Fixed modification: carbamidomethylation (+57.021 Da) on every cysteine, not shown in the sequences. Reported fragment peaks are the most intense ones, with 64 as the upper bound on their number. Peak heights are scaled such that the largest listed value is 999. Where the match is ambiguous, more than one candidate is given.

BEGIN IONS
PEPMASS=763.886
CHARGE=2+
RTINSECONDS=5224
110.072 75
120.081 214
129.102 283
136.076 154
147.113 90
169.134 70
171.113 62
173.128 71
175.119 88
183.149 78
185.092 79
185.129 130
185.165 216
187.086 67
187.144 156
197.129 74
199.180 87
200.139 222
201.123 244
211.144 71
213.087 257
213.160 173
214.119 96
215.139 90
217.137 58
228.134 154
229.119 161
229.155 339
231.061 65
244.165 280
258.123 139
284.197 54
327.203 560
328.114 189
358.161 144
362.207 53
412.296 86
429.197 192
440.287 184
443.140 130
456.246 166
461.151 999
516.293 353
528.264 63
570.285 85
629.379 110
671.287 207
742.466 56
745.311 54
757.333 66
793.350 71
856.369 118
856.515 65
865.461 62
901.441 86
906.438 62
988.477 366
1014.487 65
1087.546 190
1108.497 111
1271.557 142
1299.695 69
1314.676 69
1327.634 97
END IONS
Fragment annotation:
ion	m/z
y1 +R	175.12
y10	1327.63
b2 +AK	200.14
imm. F	120.08
Best match: AKFEDLCIDLFR
ID confidence: weak
Looks chimeric with: AWYSDICEEISR (2+, m/z 764.84): b2 258.12, y6 793.35, y7 906.44, y9 1108.50, y10 1271.56

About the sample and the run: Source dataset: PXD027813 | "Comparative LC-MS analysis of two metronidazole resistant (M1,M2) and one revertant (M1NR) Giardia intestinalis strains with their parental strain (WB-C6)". The material is from Giardia lamblia ATCC 50803. Recorded for this sample: material: trophozoite cells; medium: TYI-S-33; strain: WB-C6; genotype: parental, metronidazole sensitive. Cleaved with trypsin. These are HCD spectra acquired on Q Exactive Plus.